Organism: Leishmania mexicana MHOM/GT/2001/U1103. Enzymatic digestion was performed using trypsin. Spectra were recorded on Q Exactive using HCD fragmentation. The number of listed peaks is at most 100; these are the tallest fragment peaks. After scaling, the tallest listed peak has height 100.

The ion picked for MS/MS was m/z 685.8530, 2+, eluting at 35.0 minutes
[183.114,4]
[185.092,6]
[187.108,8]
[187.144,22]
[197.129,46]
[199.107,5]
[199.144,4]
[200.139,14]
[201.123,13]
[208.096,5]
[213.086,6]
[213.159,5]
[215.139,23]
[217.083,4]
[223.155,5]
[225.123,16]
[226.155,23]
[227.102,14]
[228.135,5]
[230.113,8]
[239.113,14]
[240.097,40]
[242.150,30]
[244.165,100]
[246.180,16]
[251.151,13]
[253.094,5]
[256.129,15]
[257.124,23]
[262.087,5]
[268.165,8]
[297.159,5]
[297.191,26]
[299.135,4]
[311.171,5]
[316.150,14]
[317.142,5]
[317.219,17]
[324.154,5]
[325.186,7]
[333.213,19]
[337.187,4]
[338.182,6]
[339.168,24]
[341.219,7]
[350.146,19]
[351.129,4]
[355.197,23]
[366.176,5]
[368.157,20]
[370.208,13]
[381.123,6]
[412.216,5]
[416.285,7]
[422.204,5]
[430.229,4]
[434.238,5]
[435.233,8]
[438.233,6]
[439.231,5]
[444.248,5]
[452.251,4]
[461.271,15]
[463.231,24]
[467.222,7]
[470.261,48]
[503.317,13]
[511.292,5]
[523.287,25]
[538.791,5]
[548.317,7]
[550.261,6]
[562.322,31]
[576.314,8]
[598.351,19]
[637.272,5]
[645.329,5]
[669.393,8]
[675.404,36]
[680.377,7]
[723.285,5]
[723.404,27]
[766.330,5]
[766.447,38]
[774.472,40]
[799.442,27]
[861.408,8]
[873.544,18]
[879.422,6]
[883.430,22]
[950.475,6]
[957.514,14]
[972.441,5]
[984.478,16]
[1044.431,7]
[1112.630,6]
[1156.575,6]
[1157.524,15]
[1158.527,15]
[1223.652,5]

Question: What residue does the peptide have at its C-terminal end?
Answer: Lysine, i.e. K.

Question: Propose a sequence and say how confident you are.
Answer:
- LTATTC[Carbamidomethyl]GYSVAVK - secure

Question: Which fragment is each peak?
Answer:
* 187.144 = a2
* 197.129 = b2-18
* 215.139 = b2
* 246.180 = y2
* 268.165 = b3-18
* 317.219 = y3
* 381.123 = internal-C[Carbamidomethyl]GY
* 416.285 = y4
* 470.261 = b5-18
* 503.317 = y5
* 723.404 = y7
* 883.430 = y8
* 984.478 = y9
* 1156.575 = y11
Further peaks fit a co-eluting peptide: IQQQVVLTQSVK, charge 2, m/z 685.90; its peaks: b2 242.150, y3 333.213, b3 370.208, y4 461.271, y6 675.404, y7 774.472